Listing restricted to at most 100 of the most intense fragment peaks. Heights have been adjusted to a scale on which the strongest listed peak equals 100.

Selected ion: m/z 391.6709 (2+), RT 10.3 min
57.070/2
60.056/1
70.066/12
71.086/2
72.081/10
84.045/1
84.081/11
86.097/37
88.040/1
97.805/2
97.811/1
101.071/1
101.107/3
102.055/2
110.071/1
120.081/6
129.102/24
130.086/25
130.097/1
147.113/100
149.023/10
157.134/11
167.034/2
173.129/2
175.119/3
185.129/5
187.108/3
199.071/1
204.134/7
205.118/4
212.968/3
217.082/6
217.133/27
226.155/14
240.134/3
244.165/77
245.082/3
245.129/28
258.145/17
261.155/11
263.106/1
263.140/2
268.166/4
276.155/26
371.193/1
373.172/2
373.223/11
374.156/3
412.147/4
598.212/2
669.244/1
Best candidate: LAGEC[+47.9847]GGK (90%)
Chemical formula: C29H51N9O14S
Calculated monoisotopic mass: 781.3276 Da
Precursor mass error: -0.5 ppm
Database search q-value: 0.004
Source protein: Delta-1-pyrroline-5-carboxylate dehydrogenase, mitochondrial (ALDH4A1, A7YWE4)
Observed mass: 781.327 Da
Order not fixed by the main ion series: G3-E4
Interpreted peaks: 147.11 y(1) +K; 204.13 y(2) +G; 261.16 y(3) +G; 412.15 y(4) +C[+47.9847]; 598.21 y(6) +GE; 669.24 y(7) +A; 185.13 b(2) +LA; 371.19 b(4) +GE; 129.10 y(1)-H2O; 130.09 y(1)-NH3; 187.11 y(2)-NH3; 157.13 a(2); 84.05 Imm-E-H2O; 84.08 Imm-K-NH3; 86.10 Imm-L/I; 101.11 Imm-K; 102.06 Imm-E

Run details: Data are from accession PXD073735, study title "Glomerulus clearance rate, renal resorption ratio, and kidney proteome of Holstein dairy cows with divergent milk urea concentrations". Species of origin: Bos taurus. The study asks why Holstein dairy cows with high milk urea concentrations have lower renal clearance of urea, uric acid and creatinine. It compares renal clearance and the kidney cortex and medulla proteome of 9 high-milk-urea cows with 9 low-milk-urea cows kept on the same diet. Conditions of this sample: strain: German Holstein; material: kidney cortex and medulla; medium: total mixed ration, 15% crude protein. enzyme=trypsin. The instrument in this experiment was Q Exactive HF.